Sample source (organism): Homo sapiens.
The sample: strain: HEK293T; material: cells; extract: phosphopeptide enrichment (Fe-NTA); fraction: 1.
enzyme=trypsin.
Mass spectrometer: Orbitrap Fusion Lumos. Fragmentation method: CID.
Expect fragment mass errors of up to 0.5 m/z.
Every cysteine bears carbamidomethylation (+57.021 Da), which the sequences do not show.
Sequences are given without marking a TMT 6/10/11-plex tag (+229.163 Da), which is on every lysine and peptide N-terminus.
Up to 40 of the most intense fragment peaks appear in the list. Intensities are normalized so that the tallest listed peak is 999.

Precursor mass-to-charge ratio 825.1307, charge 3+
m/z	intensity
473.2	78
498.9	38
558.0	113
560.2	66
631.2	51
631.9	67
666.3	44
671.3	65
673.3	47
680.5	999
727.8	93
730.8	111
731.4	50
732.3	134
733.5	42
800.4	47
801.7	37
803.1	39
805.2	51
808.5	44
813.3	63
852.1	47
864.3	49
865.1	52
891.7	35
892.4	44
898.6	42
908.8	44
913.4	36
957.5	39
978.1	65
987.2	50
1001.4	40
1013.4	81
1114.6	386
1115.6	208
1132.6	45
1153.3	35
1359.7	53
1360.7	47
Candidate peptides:
1. FPPEITVTPPT(+79.97)PTLLSPK (70%)
2. FPPEITVTPPTPT(+79.97)LLSPK (15%)
Protein match: Calcineurin-binding protein cabin-1 (CABIN1, Q9Y6J0)
Position in protein: 2144-2161
Organism: Homo sapiens
Peak identities, taking the likeliest candidate: 680.5 = y10++, 1114.6 = b8, 1115.6 = b8 M+1, 558.0 = b8++, 730.8 = y11++, 1013.4 = b7, 473.2 = y2, 560.2 = y3, 671.3 = y10-H2O++, 813.3 = b5, 1359.7 = y10, 673.3 = y4, 1360.7 = y10 M+1, 957.5 = b15++